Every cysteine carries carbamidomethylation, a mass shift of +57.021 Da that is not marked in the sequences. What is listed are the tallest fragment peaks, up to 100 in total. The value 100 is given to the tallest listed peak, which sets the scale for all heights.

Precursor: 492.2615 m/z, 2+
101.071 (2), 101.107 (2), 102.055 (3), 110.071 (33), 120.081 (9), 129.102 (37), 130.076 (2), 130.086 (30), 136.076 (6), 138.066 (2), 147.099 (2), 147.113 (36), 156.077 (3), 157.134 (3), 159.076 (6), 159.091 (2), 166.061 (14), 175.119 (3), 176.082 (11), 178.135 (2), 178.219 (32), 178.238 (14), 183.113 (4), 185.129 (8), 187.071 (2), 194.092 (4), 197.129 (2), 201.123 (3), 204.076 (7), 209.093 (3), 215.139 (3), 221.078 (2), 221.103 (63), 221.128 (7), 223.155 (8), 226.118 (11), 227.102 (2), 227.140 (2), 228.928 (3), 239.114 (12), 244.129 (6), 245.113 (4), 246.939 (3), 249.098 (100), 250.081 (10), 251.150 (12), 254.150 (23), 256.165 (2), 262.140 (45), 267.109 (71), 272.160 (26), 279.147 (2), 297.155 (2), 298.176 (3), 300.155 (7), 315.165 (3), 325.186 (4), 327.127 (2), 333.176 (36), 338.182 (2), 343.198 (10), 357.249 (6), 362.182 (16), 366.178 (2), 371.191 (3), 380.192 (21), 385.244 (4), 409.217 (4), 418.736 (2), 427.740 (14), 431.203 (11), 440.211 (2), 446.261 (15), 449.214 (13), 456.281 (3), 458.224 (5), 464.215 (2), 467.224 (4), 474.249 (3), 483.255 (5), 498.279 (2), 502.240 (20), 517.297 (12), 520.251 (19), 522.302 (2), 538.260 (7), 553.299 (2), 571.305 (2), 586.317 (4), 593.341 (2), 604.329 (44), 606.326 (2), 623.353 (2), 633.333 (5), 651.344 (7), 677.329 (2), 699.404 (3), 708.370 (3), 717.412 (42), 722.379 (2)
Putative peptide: EHLSALADK 99%
Theoretical neutral mass: 982.5084 Da
Precursor mass error: +0.1 ppm
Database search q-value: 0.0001
Residues whose order the peaks leave open: none
Peak assignments:
  147.113 y1
  262.140 y2
  333.176 y3
  446.261 y4
  517.297 y5
  604.329 y6
  717.412 y7
  427.740 y8^2+
  267.109 b2
  380.192 b3
  467.224 b4
  538.260 b5
  651.344 b6
  722.379 b7
  129.102 y1-H2O
  130.086 y1-NH3
  244.129 y2-H2O
  245.113 y2-NH3
  315.165 y3-H2O
  586.317 y6-H2O
  699.404 y7-H2O
  418.736 y8-H2O^2+
  249.098 b2-H2O
  362.182 b3-H2O
  449.214 b4-H2O
  520.251 b5-H2O
  633.333 b6-H2O
  102.055 a1
  239.114 a2
  623.353 a6
  483.255 precursor-H2O^2+
  157.134 internal AL-CO
  159.076 internal SA
  183.113 internal LS-H2O
  185.129 internal AL
  187.071 internal AD
  201.123 internal LS
  223.155 internal HL-CO
  251.150 internal HL
  254.150 internal LSA-H2O
  256.165 internal ALA
  272.160 internal LSA
  300.155 internal LAD
  338.182 internal HLS
  343.198 internal SALA
  371.191 internal ALAD
  385.244 internal LSAL
  409.217 internal HLSA
  101.107 imm. K
  110.071 imm. H

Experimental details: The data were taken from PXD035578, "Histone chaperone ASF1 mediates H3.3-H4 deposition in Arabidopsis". The sample was taken from Arabidopsis thaliana. Conditions of this sample: strain: Col-0; method: IP-MS, 140 min gradient, Orbitrap. Digestion of the proteins employed trypsin. These are HCD spectra.